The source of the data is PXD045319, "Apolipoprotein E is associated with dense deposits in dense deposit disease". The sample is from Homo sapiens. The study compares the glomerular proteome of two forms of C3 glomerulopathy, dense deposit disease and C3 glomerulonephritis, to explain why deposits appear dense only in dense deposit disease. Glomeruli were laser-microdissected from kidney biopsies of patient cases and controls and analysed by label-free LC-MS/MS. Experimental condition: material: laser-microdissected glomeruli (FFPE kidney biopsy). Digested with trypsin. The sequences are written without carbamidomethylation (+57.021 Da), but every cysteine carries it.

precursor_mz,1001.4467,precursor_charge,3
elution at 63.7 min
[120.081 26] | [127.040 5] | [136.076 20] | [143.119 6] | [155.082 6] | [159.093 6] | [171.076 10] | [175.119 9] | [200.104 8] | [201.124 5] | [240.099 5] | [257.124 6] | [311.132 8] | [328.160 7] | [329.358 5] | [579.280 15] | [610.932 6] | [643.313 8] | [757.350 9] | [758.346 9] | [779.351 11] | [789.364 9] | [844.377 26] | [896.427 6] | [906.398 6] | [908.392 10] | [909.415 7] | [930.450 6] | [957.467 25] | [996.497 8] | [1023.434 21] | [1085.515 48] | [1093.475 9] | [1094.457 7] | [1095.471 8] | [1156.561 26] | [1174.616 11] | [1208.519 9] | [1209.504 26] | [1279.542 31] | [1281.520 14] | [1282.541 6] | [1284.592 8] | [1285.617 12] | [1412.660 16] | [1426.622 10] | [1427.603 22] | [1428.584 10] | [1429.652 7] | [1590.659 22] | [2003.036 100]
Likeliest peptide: RQDLEDSLQAQQYFADAN(deam)EAESWMR, tentative; alternatively RQDLEDSLQAQ(deam)QYFADANEAESWMR, doubtful
Protein match: Spectrin alpha chain, non-erythrocytic 1 (SPTAN1, Q13813)
Position in protein: 883-907
Peak labels (top candidate): 120.081 immonium F, 136.076 immonium Y, 159.093 immonium W, 175.119 y1, 200.104 int QA, 201.124 int SL, 257.124 int QQ, 328.160 int QAQ, 579.280 y4, 757.350 b6, 779.351 y6, 844.377 b7, 908.392 y7, 957.467 b8, 1023.434 y8, 1085.515 b9, 1094.457 y9, 1156.561 b10, 1209.504 y10, 1284.592 b11, 1412.660 b12, 1427.603 y12, 1590.659 y13